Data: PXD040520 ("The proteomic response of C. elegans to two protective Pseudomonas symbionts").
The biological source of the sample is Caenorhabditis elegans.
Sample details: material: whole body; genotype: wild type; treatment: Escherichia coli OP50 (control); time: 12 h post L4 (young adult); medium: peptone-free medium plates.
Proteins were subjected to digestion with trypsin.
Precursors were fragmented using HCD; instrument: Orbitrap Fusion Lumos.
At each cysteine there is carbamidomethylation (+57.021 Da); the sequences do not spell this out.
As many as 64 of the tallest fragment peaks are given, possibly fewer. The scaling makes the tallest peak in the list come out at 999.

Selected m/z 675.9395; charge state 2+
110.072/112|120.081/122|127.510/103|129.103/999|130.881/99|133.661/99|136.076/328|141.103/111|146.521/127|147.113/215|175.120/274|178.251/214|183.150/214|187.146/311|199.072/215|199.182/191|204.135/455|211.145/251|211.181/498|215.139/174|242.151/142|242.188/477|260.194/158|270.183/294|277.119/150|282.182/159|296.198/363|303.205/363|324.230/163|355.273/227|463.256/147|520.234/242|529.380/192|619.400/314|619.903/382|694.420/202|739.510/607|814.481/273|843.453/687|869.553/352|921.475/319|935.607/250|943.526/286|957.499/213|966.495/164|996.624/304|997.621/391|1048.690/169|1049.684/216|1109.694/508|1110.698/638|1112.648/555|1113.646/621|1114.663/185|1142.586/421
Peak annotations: 129.103 y1-H2O | 147.113 y1 | 204.135 y2 | 242.188 b2 | 270.183 internal LVG | 303.205 y3 | 324.230 internal PLL | 355.273 b3 | 529.380 y5 | 619.400 y11²⁺ | 619.903 y11²⁺ 13C | 739.510 y7 | 935.607 b8 | 996.624 y9 | 1048.690 b9 | 1109.694 y10 | 1110.698 y10 13C
Candidate peptides:
#1 IKLQEPLLLVGK (very strong, 99%)
PTMs: none
Theoretical neutral mass: 1349.8646 Da
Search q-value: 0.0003
Organism: Caenorhabditis elegans
Residues the ladder does not order: Q4-E5, P6-L7